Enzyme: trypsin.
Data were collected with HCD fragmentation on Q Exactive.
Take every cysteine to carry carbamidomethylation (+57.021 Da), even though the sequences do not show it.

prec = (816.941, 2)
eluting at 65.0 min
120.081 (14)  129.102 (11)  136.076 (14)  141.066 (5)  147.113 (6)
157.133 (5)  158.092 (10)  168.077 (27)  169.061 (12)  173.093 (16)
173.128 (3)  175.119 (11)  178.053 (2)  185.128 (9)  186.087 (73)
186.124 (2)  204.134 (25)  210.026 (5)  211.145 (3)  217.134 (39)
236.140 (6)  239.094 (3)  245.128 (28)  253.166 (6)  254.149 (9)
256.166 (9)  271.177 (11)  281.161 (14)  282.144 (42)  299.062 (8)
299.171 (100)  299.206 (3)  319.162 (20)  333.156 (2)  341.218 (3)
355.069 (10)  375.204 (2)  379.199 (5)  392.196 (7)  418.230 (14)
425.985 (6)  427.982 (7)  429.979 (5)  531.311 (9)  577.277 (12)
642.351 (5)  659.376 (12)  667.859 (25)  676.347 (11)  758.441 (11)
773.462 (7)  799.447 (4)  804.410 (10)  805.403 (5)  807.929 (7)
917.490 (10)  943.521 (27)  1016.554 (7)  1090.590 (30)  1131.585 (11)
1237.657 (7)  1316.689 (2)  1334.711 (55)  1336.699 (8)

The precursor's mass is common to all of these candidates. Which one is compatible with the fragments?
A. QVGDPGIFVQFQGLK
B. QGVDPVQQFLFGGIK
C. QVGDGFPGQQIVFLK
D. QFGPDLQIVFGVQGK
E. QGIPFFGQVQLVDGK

E

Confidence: very strong, 99%
Fragment ions: immonium F (120.081); y1-H2O (129.102); y1 (147.113); a2 (158.092); b2-H2O (168.077); b2-NH3 (169.061); b2 (186.087); y2-H2O (186.124); y2 (204.134); internal-IP (211.145); internal-PF-CO (217.134); internal-PF (245.128); a3 (271.177); b3-H2O (281.161); b3-NH3 (282.144); b3 (299.171); y3 (319.162); internal-FGQ (333.156); internal-VQL (341.218); b4-NH3 (379.199); internal-PFF (392.196); y4 (418.230); y5 (531.311); internal-PFFGQ (577.277); y6-NH3 (642.351); y6 (659.376); y12^2 (667.859); internal-PFFGQV (676.347); y7 (758.441); precursor-H2O^2 (807.929); y9 (943.521); y10 (1090.590); y11 (1237.657); y12-H2O (1316.689); y12 (1334.711)